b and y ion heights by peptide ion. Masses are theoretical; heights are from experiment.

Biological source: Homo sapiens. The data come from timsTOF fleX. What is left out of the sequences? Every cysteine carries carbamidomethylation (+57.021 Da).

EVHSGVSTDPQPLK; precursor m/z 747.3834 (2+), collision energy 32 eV
moz:357.250 rel:100.0 assignment:y3
moz:453.209 rel:50.8 assignment:b4
moz:582.361 rel:66.1 assignment:y5
moz:609.299 rel:69.3 assignment:b6
moz:696.331 rel:39.5 assignment:b7
moz:885.468 rel:57.3 assignment:y8
moz:912.406 rel:70.2 assignment:b9
moz:1009.458 rel:28.2 assignment:b10
moz:1041.557 rel:55.7 assignment:y10
moz:1128.589 rel:38.7 assignment:y11
moz:1137.517 rel:24.2 assignment:b11

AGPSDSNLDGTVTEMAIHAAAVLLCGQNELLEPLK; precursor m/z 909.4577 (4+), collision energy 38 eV
moz:357.250 rel:34.6 assignment:y3
moz:428.178 rel:34.6 assignment:b5
moz:478.277 rel:45.1 assignment:y8(2+)
moz:486.292 rel:65.4 assignment:y4
moz:570.817 rel:77.1 assignment:y10(2+)
moz:599.376 rel:25.9 assignment:y5
moz:650.832 rel:79.0 assignment:y11(2+)
moz:707.374 rel:42.0 assignment:y12(2+)
moz:712.460 rel:88.3 assignment:y6
moz:742.337 rel:56.8 assignment:b8
moz:763.916 rel:31.5 assignment:y13(2+)
moz:841.503 rel:35.8 assignment:y7
moz:898.910 rel:34.6 assignment:b18(2+)
moz:914.385 rel:20.4 assignment:b10
moz:955.546 rel:48.1 assignment:y8
moz:969.947 rel:66.7 assignment:b20(2+)
moz:1005.465 rel:51.2 assignment:b21(2+)
moz:1055.000 rel:50.6 assignment:b22(2+)
moz:1083.604 rel:25.9 assignment:y9
moz:1111.542 rel:100.0 assignment:b23(2+)
moz:1140.626 rel:25.9 assignment:y10
moz:1146.116 rel:6.8 assignment:y21(2+)
moz:1168.084 rel:61.1 assignment:b24(2+)
moz:1215.549 rel:27.1 assignment:b13
moz:1248.099 rel:35.8 assignment:b25(2+)
moz:1261.161 rel:29.0 assignment:y23(2+)
moz:1300.657 rel:10.5 assignment:y11
moz:1340.639 rel:40.1 assignment:b27(2+)
moz:1413.741 rel:39.5 assignment:y12
moz:1462.182 rel:43.2 assignment:b29(2+)

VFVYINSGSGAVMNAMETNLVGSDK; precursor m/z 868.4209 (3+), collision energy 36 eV
moz:247.144 rel:42.7 assignment:b2
moz:346.213 rel:45.5 assignment:b3
moz:349.172 rel:52.4 assignment:y3
moz:406.193 rel:51.0 assignment:y4
moz:505.262 rel:68.9 assignment:y5
moz:509.276 rel:40.7 assignment:b4
moz:547.263 rel:44.1 assignment:y10(2+)
moz:582.782 rel:62.7 assignment:y11(2+)
moz:618.346 rel:20.0 assignment:y6
moz:622.360 rel:64.8 assignment:b5
moz:639.803 rel:55.9 assignment:y12(2+)
moz:705.324 rel:67.6 assignment:y13(2+)
moz:732.389 rel:20.0 assignment:y7
moz:736.403 rel:64.8 assignment:b6
moz:823.435 rel:36.5 assignment:b7
moz:833.436 rel:51.7 assignment:y8
moz:862.403 rel:70.4 assignment:y17(2+)
moz:880.456 rel:8.3 assignment:b8
moz:890.914 rel:35.9 assignment:y18(2+)
moz:934.430 rel:45.5 assignment:y19(2+)
moz:962.479 rel:30.3 assignment:y9
moz:967.488 rel:61.4 assignment:b9
moz:991.451 rel:43.5 assignment:y20(2+)
moz:1024.510 rel:22.1 assignment:b10
moz:1047.993 rel:33.8 assignment:y21(2+)
moz:1093.519 rel:100.0 assignment:y10
moz:1095.547 rel:35.2 assignment:b11
moz:1129.525 rel:44.8 assignment:y22(2+)
moz:1164.557 rel:51.7 assignment:y11
moz:1179.059 rel:18.6 assignment:y23(2+)
moz:1194.615 rel:58.6 assignment:b12
moz:1252.593 rel:16.6 assignment:y24(2+)
moz:1278.599 rel:47.6 assignment:y12
moz:1325.656 rel:28.3 assignment:b13
moz:1409.640 rel:15.9 assignment:y13
moz:1439.699 rel:7.6 assignment:b14
moz:1510.736 rel:37.2 assignment:b15

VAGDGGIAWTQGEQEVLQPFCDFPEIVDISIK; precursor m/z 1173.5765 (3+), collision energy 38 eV
moz:347.229 rel:60.7 assignment:y3
moz:457.204 rel:43.0 assignment:b6
moz:460.313 rel:25.2 assignment:y4
moz:570.288 rel:50.5 assignment:b7
moz:575.340 rel:79.4 assignment:y5
moz:641.325 rel:91.6 assignment:b8
moz:674.408 rel:61.7 assignment:y6
moz:827.405 rel:55.1 assignment:b9
moz:840.421 rel:100.0 assignment:y14(2+)
moz:904.450 rel:65.4 assignment:y15(2+)
moz:960.992 rel:68.2 assignment:y16(2+)
moz:1013.588 rel:87.8 assignment:y9
moz:1056.511 rel:58.0 assignment:b11
moz:1113.532 rel:54.2 assignment:b12
moz:1139.077 rel:51.4 assignment:y19(2+)
moz:1475.221 rel:78.5 assignment:y25(2+)

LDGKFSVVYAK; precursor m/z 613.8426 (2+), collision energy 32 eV
moz:381.213 rel:58.0 assignment:y3
moz:414.235 rel:100.0 assignment:b4
moz:480.282 rel:61.1 assignment:y4
moz:561.303 rel:86.5 assignment:b5
moz:666.382 rel:84.1 assignment:y6
moz:747.404 rel:68.3 assignment:b7
moz:813.451 rel:46.0 assignment:y7
moz:846.472 rel:7.9 assignment:b8
moz:941.545 rel:50.0 assignment:y8
moz:998.567 rel:38.1 assignment:y9
moz:1009.535 rel:11.9 assignment:b9
moz:1080.572 rel:31.0 assignment:b10
moz:1113.594 rel:61.1 assignment:y10

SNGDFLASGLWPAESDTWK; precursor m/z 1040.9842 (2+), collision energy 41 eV
moz:634.283 rel:45.2 assignment:b6
moz:792.352 rel:83.9 assignment:b8
moz:933.431 rel:100.0 assignment:y8
moz:962.458 rel:54.8 assignment:b10
moz:1119.510 rel:93.6 assignment:y9
moz:1148.537 rel:72.6 assignment:b11

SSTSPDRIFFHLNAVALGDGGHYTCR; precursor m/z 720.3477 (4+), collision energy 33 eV
moz:276.119 rel:47.9 assignment:b3
moz:335.150 rel:58.3 assignment:y2
moz:363.151 rel:33.1 assignment:b4
moz:425.685 rel:47.2 assignment:y7(2+)
moz:436.197 rel:32.5 assignment:y3
moz:483.198 rel:68.1 assignment:y8(2+)
moz:511.709 rel:51.5 assignment:y9(2+)
moz:599.261 rel:49.7 assignment:y4
moz:603.770 rel:54.6 assignment:y11(2+)
moz:638.309 rel:45.4 assignment:b11(2+)
moz:653.304 rel:54.6 assignment:y12(2+)
moz:688.822 rel:53.4 assignment:y13(2+)
moz:694.852 rel:30.1 assignment:b12(2+)
moz:745.844 rel:100.0 assignment:y14(2+)
moz:751.873 rel:54.0 assignment:b13(2+)
moz:787.392 rel:82.2 assignment:b14(2+)
moz:793.341 rel:34.4 assignment:y6
moz:802.386 rel:30.7 assignment:y15(2+)
moz:836.926 rel:49.1 assignment:b15(2+)
moz:844.416 rel:46.0 assignment:b8
moz:850.362 rel:46.6 assignment:y7
moz:870.915 rel:55.8 assignment:y16(2+)
moz:872.444 rel:54.6 assignment:b16(2+)
moz:928.986 rel:46.0 assignment:b17(2+)
moz:965.389 rel:6.8 assignment:y8
moz:991.484 rel:50.9 assignment:b9
moz:1015.010 rel:33.1 assignment:b19(2+)
moz:1022.411 rel:14.1 assignment:y9
moz:1043.521 rel:30.1 assignment:b20(2+)
moz:1138.553 rel:38.6 assignment:b10
moz:1206.532 rel:24.5 assignment:y11
moz:1275.612 rel:6.8 assignment:b11
moz:1502.739 rel:15.3 assignment:b13

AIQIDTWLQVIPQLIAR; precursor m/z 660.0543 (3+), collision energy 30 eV
moz:313.187 rel:17.8 assignment:b3
moz:349.221 rel:20.5 assignment:y6(2+)
moz:405.763 rel:11.0 assignment:y7(2+)
moz:426.271 rel:11.6 assignment:b4
moz:472.324 rel:21.1 assignment:y4
moz:519.327 rel:16.1 assignment:y9(2+)
moz:541.298 rel:3.8 assignment:b5
moz:642.346 rel:13.6 assignment:b6
moz:697.436 rel:100.0 assignment:y6
moz:810.520 rel:9.5 assignment:y7
moz:828.425 rel:16.3 assignment:b7
moz:909.588 rel:10.5 assignment:y8
moz:941.509 rel:7.3 assignment:b8
moz:1037.647 rel:2.0 assignment:y9
moz:1069.568 rel:8.0 assignment:b9
moz:1150.731 rel:8.3 assignment:y10
moz:1168.636 rel:7.2 assignment:b10

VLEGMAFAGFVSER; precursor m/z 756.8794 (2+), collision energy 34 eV
moz:213.160 rel:100.0 assignment:b2
moz:399.224 rel:36.0 assignment:b4
moz:490.262 rel:65.4 assignment:y4
moz:530.264 rel:45.6 assignment:b5
moz:601.301 rel:34.6 assignment:b6
moz:637.330 rel:41.9 assignment:y5
moz:694.352 rel:33.8 assignment:y6
moz:748.370 rel:17.7 assignment:b7
moz:765.389 rel:44.1 assignment:y7
moz:819.407 rel:36.8 assignment:b8
moz:912.457 rel:58.8 assignment:y8
moz:983.495 rel:38.2 assignment:y9
moz:1171.556 rel:22.1 assignment:y11
moz:1300.599 rel:9.6 assignment:y12